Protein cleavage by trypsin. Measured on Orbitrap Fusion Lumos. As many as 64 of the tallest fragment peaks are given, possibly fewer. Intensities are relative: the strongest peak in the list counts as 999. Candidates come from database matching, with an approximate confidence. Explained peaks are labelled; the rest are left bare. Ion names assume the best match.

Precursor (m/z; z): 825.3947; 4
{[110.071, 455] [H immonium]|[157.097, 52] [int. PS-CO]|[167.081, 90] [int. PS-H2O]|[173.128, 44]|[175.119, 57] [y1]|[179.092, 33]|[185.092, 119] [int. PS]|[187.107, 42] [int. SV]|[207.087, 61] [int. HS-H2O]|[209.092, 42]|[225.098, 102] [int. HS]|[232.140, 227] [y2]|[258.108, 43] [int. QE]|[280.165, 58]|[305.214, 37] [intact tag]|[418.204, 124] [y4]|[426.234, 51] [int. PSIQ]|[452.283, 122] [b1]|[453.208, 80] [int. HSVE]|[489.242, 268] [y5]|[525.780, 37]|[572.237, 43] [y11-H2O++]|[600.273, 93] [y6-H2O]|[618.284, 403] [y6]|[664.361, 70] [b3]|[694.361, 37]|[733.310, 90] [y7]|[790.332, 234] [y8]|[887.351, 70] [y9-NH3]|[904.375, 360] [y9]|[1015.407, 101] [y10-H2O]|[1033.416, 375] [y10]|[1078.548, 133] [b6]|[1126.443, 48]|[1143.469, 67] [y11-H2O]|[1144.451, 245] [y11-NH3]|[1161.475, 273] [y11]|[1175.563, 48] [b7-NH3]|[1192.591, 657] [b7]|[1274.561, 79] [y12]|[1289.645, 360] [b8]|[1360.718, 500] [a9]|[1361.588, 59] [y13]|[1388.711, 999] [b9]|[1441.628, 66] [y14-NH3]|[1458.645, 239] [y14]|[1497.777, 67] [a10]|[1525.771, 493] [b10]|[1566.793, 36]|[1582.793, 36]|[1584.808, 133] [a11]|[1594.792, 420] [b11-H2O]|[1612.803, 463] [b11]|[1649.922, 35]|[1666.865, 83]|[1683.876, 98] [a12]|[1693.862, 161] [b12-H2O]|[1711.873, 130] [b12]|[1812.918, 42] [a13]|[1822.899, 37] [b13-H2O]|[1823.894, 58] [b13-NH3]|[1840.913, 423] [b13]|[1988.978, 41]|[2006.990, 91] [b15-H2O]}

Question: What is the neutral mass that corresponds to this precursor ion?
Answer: 3297.550 Da, which is the difference m/z − 1.00728 multiplied by 4.

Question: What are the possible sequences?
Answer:
- [+304.2071]-FPDREENPVHSVEPSIQENGDEAGEGR | 0.99